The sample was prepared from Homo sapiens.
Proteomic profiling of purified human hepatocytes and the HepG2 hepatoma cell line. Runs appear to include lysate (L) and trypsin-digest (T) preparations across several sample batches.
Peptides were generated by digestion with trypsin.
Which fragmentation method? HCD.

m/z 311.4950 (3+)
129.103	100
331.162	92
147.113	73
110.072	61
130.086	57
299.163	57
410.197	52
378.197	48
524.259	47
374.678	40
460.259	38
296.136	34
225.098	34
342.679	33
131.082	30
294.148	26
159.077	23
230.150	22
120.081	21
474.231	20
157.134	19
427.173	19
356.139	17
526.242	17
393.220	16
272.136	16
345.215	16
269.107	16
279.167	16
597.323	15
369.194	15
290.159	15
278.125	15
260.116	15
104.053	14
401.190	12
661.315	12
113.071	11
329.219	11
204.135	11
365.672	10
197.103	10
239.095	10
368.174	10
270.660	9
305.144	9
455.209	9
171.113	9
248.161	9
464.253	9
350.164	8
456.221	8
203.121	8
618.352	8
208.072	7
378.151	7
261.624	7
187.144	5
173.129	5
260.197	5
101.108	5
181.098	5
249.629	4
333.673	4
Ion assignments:
- 147.11: y1
- 294.15: y2
- 393.22: y3
- 524.26: y4
- 661.32: y5
- 331.16: y5^2
- 374.68: y6^2
- 410.20: y7^2
- 129.10: y1-18
- 130.09: y1-17
- 230.15: y2-64
- 329.22: y3-64
- 460.26: y4-64
- 299.16: y5-64^2
- 342.68: y6-64^2
- 365.67: y6-18^2
- 378.20: y7-64^2
- 401.19: y7-18^2
- 157.13: a2
- 278.13: int. ASH-18
- 296.14: int. ASH
- 356.14: int. SHM
- 368.17: int. HMV
- 378.15: int. MVM(ox)
- 427.17: int. ASHM
- 455.21: int. SHMV
- 101.11: K immonium
- 104.05: M immonium
- 110.07: H immonium
Peptide: LASHMVM(ox)K - 99%
Mods: oxidation on M7; Elemental formula: C39H69N11O11S2; Precursor error: +1.3 ppm; Intensity explained: 69%; Bond coverage: 7 of 7; Organism: Homo sapiens